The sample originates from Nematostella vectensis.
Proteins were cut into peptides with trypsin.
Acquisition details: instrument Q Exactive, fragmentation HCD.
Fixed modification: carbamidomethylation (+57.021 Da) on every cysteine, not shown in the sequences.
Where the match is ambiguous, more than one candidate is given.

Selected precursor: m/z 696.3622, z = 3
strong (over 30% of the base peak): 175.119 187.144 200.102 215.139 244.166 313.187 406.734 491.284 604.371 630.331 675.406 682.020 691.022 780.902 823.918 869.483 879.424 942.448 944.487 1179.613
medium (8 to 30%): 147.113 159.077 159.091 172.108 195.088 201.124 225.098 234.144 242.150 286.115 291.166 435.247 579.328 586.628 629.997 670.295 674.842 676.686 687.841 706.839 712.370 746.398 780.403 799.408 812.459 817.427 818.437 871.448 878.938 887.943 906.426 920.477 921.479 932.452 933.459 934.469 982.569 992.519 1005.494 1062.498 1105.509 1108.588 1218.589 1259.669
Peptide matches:
1. (+43.01)-GVLQSHYNYIGHALSLGSK - favoured
Measured neutral mass: 2086.065 Da
Fragment ions:
| m/z | ion |
|---|---|
| 200.102 | b2+ |
| 869.483 | y9+ |
| 675.406 | y7+ |
| 823.918 | y15++ |
| 313.187 | b3+ |
| 604.371 | y6+ |
| 942.448 | b8+ |
| 406.734 | y8++ |
| 879.424 | y16-NH3++ |
| 780.902 | y14++ isotope |
| 491.284 | y5+ |
| 944.487 | y17++ |
| 630.331 | y12++ |
| 291.166 | y3+ |
| 147.113 | y1+ |
| 1105.509 | b9+ |
| 812.459 | y8+ |
| 887.943 | y16++ |
| 780.403 | y14++ |
| 982.569 | y10+ |
| 435.247 | y9++ |
| 242.150 | internal LQ |
| 706.839 | b12++ |
| 629.997 | y17+++ |
| 201.124 | internal LS |
| 225.098 | internal SH |
| 172.108 | a2+ |
| 1259.669 | y12+ |
| 878.938 | y16-H2O++ |
| 195.088 | internal GH |
| 1218.589 | b10+ |
| 234.144 | y2+ |